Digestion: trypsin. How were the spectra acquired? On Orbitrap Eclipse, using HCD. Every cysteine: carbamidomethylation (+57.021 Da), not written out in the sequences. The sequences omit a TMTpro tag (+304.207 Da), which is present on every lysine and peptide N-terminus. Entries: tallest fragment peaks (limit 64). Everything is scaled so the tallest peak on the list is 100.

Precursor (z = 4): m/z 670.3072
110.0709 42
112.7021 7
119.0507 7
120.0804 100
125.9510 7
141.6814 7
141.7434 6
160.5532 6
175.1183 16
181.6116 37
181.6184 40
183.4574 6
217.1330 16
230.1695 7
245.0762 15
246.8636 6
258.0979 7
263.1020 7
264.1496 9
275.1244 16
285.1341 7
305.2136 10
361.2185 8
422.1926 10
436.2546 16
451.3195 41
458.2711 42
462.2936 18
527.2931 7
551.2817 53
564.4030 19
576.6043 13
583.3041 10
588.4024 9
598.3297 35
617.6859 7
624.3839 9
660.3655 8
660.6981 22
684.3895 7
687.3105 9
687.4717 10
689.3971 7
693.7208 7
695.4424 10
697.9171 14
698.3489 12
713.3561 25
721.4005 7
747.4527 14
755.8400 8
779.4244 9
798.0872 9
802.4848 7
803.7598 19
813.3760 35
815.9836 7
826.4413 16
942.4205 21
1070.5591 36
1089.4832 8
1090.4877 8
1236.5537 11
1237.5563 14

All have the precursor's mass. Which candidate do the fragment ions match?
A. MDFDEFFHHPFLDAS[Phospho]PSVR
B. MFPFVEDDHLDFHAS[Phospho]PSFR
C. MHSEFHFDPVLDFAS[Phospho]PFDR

A; MDFDEFFHHPFLDAS[Phospho]PSVR.

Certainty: firm
Fragment ions:
110.0709	immonium H
120.0804	immonium F
175.1183	y1
245.0762	internal DE
263.1020	internal DF
264.1496	y5-H3PO4^2
275.1244	internal HH
285.1341	internal FH
305.2136	intact tag
361.2185	y3
422.1926	internal FHH
436.2546	b1
458.2711	y4
527.2931	y5-H3PO4
551.2817	b2
598.3297	y6-H3PO4
687.3105	b8^2
698.3489	b3
713.3561	y7-H3PO4
755.8400	b9^2
813.3760	b4
826.4413	y8-H3PO4
942.4205	b5
1070.5591	y10-H3PO4
1089.4832	b6
1090.4877	b6 isotope
1236.5537	b7
1237.5563	b7 isotope